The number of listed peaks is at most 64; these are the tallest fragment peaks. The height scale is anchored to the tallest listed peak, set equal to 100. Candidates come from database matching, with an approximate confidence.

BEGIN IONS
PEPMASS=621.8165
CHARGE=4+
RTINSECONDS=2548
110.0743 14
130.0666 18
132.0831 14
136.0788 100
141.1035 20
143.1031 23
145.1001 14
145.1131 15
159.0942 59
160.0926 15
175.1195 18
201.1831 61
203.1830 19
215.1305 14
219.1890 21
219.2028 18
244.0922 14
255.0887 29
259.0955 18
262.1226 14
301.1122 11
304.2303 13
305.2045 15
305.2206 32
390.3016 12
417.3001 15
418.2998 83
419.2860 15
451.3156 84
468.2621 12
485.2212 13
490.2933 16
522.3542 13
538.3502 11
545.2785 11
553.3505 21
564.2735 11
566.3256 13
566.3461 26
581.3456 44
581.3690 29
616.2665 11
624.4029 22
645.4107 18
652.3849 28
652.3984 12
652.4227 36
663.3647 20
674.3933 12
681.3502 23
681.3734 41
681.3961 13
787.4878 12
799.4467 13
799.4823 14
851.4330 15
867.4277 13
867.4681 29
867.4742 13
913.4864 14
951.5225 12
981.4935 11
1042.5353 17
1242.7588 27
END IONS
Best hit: [iTRAQ8plex]-IYAFNEGNYQLWDDK[iTRAQ8plex]
Certainty: confident, 99%
Monoisotopic mass: 2483.2582 Da; Precursor error: -8.6 ppm; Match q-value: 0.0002; Precursor neutral mass: 2483.237 Da; Stretches of unproven order: F4-E6, G7-L11
Fragment ions: [(159.0942, "Imm-W"), (301.1122, "internal-NEG"), (390.3016, "a1"), (418.2998, "b1"), (451.3156, "y1"), (566.3461, "y2"), (581.3690, "b2"), (624.4029, "a3"), (652.3984, "b3"), (663.3647, "y3-H2O"), (681.3734, "y3"), (867.4681, "y4"), (1042.5353, "b6")]

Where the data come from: Organism(s): Arachis hypogaea. Sample conditions: run type: fraction series; material: shell; extract: high-pH reversed-phase peptide fraction; itraq channels: mixed treatment conditions. Digestion of the proteins employed trypsin. Instrument = TripleTOF 5600.